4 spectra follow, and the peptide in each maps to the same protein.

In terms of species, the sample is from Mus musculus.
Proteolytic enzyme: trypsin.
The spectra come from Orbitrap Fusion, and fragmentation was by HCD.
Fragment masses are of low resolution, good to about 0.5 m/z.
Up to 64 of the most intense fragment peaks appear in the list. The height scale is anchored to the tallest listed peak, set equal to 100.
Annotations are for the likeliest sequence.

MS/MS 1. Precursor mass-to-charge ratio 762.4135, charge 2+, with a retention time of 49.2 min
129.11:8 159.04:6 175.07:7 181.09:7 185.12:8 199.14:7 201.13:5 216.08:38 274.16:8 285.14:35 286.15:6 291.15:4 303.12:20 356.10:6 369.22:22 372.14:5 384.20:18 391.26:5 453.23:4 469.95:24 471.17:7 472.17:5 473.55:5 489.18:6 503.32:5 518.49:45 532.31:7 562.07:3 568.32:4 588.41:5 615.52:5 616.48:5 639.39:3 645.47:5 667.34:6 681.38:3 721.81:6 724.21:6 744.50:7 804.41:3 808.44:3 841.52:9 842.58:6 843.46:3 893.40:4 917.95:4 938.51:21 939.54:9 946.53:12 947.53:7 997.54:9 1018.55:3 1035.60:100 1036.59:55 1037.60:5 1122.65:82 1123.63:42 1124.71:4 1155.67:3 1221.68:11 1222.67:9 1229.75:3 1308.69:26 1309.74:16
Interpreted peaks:
ion	m/z
y1 +R	175.07
y3 +PP	369.22
y4 +Y	532.31
y5 +L	645.47
y6 +V	744.50
y7 +P	841.52
y8 +P	938.51
y8++	469.95
y9 +P	1035.60
y9++	518.49
y10 +S	1122.65
y11 +V	1221.68
y12 +S	1308.69
b2 +SQ	216.08
b3 +S	303.12
b5 +VS	489.18
b11	1155.67
y9-NH3	1018.55
b2-NH3	199.14
b3-H2O	285.14
b4-H2O	384.20
b6-H2O	568.32
y7 iso1	842.58
y8 iso1	939.54
y9 iso1	1036.59
y10 iso1	1123.63
y11 iso1	1222.67
y12 iso1	1309.74
Peptide: SQSVSPPPVLYPPR
Probability: 99%

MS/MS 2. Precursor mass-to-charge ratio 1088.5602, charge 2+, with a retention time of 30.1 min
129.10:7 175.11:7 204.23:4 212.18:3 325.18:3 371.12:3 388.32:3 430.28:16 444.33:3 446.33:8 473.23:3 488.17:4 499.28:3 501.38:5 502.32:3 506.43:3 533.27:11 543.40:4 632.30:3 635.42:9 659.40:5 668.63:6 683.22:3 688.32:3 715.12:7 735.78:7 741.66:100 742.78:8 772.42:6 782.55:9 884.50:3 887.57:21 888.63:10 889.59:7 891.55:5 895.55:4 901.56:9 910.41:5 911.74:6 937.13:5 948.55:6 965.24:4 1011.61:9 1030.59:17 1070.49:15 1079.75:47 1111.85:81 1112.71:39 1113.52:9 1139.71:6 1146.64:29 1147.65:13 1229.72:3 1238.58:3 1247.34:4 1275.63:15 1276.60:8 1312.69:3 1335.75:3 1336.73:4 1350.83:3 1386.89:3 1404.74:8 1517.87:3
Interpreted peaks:
ion	m/z
y1 +R	175.11
y4 +PSS	446.33
y5 +S	533.27
y6 +V	632.30
y9 +TAS	891.55
y10 +G	948.55
y12 +PT	1146.64
y13 +E	1275.63
y14 +E	1404.74
y15 +L	1517.87
b4	388.32
b5 +L	501.38
b7 +GT	659.40
b9 +LE	901.56
b10 +E	1030.59
b14	1386.89
b2-H2O	212.18
b4-NH3	371.12
b9-NH3	884.50
precursor-H2O++	1079.75
y12 iso1	1147.65
y13 iso1	1276.60
Peptide: KTGTLGTLEEPTGTASVSPSSR
Probability: 99%

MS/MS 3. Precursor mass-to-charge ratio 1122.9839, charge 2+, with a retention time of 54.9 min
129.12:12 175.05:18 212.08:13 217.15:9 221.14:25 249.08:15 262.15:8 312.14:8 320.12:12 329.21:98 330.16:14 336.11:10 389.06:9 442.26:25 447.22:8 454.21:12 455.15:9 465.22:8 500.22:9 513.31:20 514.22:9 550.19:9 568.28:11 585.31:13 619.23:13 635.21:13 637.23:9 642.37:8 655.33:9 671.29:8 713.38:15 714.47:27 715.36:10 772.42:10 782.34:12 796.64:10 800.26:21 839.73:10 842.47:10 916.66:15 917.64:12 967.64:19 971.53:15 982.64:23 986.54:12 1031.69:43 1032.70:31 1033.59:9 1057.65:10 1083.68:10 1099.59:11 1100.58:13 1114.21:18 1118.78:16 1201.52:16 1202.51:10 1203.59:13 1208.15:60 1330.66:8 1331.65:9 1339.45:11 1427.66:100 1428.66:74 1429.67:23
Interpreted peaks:
ion	m/z
y1 +R	175.05
y3 +PG	329.21
y4 +L	442.26
y5 +A	513.31
y6 +E	642.37
y7 +A	713.38
y8 +E	842.47
y9 +E	971.53
y10 +E	1100.58
y11 +T	1201.52
y12 +E	1330.66
y13 +P	1427.66
y13++	714.47
b2 +TF	249.08
b3 +S	336.11
b4 +E	465.22
b5 +C	568.28
b6 +S	655.33
y3-NH3	312.14
b4-H2O	447.22
b5-H2O	550.19
b6-H2O	637.23
b7-H2O	800.26
a2	221.14
precursor-H2O++	1114.21
y5 iso1	514.22
y11 iso1	1202.51
y13 iso1	1428.66
Peptide: TFSECSYPETEEEAEALPGR
Probability: 99%

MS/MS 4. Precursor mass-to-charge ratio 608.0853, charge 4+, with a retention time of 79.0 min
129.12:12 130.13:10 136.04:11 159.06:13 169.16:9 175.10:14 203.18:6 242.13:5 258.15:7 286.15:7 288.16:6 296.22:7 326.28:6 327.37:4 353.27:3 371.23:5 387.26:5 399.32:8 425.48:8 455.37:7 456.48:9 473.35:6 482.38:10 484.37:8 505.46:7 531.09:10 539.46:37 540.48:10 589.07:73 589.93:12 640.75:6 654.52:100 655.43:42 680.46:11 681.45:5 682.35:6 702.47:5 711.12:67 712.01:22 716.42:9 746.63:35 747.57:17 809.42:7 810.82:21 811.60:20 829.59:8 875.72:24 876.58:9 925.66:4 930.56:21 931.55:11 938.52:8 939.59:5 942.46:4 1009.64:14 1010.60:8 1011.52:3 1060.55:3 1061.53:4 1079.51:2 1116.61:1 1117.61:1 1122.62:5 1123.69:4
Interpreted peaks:
ion	m/z
y1 +R	175.10
y2 +I	288.16
y4++ +RF	296.22
y8++	482.38
y9++ +N	539.46
y10++ +V	589.07
y11++ +M	654.52
y12++ +L	711.12
y13++ +A	746.63
y15++ +EE	875.72
b2 +LK	242.13
b3 +E	371.23
b4 +L	484.37
b6 +PV	680.46
b7 +E	809.42
b8 +E	938.52
b9 +A	1009.64
b9++	505.46
b10 +L	1122.62
y9-NH3	1060.55
b3-H2O	353.27
b6 iso1	681.45
b8 iso1	939.59
b9 iso1	1010.60
b10 iso1	1123.69
Peptide: LKELPVEEALMVNLGSDRFIR
Probability: 99%

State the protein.
DENN domain-containing protein 2B (Dennd2b, Q924W7).

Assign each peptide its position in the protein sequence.
SQSVSPPPVLYPPR (28-41), TFSECSYPETEEEAEALPGR (228-247), KTGTLGTLEEPTGTASVSPSSR (313-334), LKELPVEEALMVNLGSDRFIR (956-976).

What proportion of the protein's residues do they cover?
7%, that is 77 of 1134 residues.